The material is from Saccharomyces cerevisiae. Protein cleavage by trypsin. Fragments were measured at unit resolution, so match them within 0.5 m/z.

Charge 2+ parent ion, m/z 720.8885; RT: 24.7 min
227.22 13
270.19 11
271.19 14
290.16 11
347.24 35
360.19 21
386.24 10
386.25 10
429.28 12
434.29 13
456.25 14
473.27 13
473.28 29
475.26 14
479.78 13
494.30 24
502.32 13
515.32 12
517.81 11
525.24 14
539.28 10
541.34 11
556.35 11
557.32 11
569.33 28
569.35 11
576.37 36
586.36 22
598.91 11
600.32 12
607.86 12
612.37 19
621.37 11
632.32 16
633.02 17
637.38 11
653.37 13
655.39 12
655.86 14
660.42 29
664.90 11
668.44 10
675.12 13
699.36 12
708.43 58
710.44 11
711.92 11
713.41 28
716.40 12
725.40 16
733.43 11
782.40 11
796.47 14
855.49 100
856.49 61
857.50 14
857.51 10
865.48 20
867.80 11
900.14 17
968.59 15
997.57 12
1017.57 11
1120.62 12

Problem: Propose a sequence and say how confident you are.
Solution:
1. ISSANLFTLFAEK: almost certain, 99%

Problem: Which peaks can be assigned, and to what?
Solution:
m/z 270.19: b3-H2O
m/z 347.24: y3
m/z 456.25: b5-NH3
m/z 473.28: b5
m/z 494.30: y4
m/z 569.33: b6-NH3
m/z 586.36: b6
m/z 708.43: y6
m/z 711.92: parent-H2O^2
m/z 716.40: b7-NH3
m/z 733.43: b7
m/z 855.49: y7
m/z 856.49: y7 M+1
m/z 968.59: y8

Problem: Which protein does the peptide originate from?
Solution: AP-2 complex subunit alpha (APL3, P38065), residues 577 to 589.